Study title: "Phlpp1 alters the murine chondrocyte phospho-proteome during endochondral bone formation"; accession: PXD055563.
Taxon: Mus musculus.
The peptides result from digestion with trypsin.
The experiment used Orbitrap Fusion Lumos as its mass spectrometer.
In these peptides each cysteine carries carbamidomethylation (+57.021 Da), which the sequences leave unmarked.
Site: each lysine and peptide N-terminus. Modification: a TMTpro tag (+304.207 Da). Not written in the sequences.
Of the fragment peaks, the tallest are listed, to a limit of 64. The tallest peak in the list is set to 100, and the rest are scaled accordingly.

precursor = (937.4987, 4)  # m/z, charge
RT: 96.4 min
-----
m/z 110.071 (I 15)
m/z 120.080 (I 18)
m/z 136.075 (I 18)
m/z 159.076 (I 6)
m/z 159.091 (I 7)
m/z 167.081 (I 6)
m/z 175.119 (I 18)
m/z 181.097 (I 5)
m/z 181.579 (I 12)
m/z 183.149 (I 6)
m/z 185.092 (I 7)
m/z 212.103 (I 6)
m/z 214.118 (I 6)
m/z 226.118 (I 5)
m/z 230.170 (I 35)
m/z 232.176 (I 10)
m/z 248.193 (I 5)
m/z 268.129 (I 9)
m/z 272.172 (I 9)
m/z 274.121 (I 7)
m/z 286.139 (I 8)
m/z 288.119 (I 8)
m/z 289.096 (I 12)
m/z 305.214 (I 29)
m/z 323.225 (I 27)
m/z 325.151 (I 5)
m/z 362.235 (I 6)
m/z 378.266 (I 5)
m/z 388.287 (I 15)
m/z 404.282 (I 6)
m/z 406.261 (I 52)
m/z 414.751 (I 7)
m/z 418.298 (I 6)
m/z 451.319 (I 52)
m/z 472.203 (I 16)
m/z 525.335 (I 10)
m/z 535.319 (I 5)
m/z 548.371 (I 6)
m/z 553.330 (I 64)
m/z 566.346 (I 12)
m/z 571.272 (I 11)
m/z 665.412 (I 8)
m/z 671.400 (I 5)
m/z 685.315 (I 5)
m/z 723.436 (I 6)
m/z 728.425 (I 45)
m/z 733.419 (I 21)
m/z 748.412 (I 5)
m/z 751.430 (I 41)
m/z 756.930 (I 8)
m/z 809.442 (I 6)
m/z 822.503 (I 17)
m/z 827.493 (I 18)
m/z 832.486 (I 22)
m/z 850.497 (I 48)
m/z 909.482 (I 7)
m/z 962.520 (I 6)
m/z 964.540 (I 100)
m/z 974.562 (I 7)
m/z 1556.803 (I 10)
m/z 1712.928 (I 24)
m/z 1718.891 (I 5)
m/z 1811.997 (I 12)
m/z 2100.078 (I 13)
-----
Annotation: 964.540 (b6) | 553.330 (b2) | 451.319 (y1) | 406.261 (b1) | 850.497 (b5) | 751.430 (b4) | 305.214 (whole tag) | 1712.928 (y10) | 832.486 (b5-18) | 733.419 (b4-18) | 120.080 (imm F) | 822.503 (a5) | 472.203 (int. PSTGE) | 2100.078 (y13) | 289.096 (int. CQ) | 566.346 (y2) | 1811.997 (y11) | 571.272 (int. PSTGEV) | 525.335 (a2) | 268.129 (int. PST-18) | 756.930 (y8^2) | 665.412 (y3) | 286.139 (int. PST) | 288.119 (int. TGE) | 909.482 (y5) | 274.121 (int. IC) | 185.092 (int. PS) | 723.436 (a4) | 212.103 (int. NP) | 167.081 (int. PS-18) | 159.076 (int. TG) | 214.118 (int. VN) | 535.319 (b2-18) | 671.400 (y6^2) | 748.412 (y8-17^2) | 378.266 (a1)
Proposed peptides:
1. TFPTVNPSTGEVICQVAEGNKEDVDK 99%
Theoretical neutral mass: 3745.9654 Da; Matched intensity: 68%; Cleavages seen: 14 of 25; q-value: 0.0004; Stretches of unproven order: P3-T4, P7-I13, C14-Q15, A17-E18, G19-N20, E22-D23